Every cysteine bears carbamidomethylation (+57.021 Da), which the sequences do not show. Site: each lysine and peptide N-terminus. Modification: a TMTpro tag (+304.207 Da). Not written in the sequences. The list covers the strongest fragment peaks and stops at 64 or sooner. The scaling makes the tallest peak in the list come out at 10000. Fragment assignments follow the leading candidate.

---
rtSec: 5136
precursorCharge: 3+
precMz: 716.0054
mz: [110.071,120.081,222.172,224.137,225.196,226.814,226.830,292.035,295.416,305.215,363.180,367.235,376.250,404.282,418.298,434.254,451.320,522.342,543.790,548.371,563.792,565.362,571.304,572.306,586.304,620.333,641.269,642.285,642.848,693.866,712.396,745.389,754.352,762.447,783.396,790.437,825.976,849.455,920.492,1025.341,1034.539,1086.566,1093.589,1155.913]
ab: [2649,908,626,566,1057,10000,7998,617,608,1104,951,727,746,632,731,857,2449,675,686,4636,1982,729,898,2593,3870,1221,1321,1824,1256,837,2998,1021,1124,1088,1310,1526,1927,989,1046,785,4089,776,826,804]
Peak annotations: 363.180 [y3 +MGR]; 641.269 [y5 +YD]; 754.352 [y6 +I]; 434.254 [b1 +E]; 620.333 [b2 +W]; 783.396 [b3 +Y]; 120.081 [immonium F]; 305.215 [whole tag]
Possible peptides:
1. EWYFANNYIYDMGR (0.90)
Modified residues: only the fixed ones
Formula: C94[13C]7H137N21[15N]2O27S
Calculated monoisotopic mass: 2144.9951 Da
Precursor mass error: -0.3 ppm
Share of listed intensity explained: 12%
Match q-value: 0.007
Precursor neutral mass: 2144.994 Da

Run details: Digestion protease: trypsin. Analysis was carried out on Orbitrap Fusion Lumos.